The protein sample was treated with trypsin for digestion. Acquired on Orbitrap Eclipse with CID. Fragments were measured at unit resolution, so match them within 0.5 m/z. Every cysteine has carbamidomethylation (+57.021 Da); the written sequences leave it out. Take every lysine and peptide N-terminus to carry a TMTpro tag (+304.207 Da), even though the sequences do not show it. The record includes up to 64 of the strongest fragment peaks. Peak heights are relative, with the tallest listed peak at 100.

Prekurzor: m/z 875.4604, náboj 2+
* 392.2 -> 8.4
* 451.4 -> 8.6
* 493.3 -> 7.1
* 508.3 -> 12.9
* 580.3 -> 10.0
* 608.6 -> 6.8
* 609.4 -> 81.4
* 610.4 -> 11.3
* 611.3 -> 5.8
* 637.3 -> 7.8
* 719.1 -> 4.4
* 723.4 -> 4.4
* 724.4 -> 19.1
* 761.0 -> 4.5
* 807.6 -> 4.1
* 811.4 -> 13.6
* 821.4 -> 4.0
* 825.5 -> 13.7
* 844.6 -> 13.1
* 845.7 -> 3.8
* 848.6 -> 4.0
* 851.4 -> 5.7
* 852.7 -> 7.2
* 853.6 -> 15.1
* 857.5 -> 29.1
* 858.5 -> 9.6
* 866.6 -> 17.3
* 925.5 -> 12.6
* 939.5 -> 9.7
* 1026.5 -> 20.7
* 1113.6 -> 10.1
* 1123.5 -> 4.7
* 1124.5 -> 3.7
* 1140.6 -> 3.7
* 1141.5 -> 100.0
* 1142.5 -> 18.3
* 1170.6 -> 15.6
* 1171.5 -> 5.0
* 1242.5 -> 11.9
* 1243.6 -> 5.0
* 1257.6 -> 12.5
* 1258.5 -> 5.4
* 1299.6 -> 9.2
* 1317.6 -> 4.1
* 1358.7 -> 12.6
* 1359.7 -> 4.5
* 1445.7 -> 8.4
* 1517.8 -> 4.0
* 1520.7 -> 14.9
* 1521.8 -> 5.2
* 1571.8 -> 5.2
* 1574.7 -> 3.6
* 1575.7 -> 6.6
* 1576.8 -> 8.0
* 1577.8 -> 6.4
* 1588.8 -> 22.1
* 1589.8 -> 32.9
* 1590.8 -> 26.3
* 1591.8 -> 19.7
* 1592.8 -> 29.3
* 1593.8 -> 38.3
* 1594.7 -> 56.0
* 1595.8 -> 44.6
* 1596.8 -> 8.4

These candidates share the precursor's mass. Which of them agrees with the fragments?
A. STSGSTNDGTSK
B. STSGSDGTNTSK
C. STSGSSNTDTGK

STSGSSNTDTGK, labeled C. Count of matched b and y ions: 16 for A, 12 for B and 20 for C.

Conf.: 99%
Explained peaks:
392.2,b1
451.4,y1
493.3,b2
508.3,y2
580.3,b3
609.4,y3
610.4,y3 isotope
637.3,b4
724.4,y4 or b5
811.4,b6
825.5,y5
866.6,parent-H2O 2+
925.5,b7
939.5,y6
1026.5,y7 or b8
1113.6,y8
1123.5,b9-H2O
1141.5,b9
1142.5,b9 isotope
1170.6,y9
1171.5,y9 isotope
1242.5,b10
1243.6,b10 isotope
1257.6,y10
1258.5,y10 isotope
1299.6,b11
1358.7,y11
1359.7,y11 isotope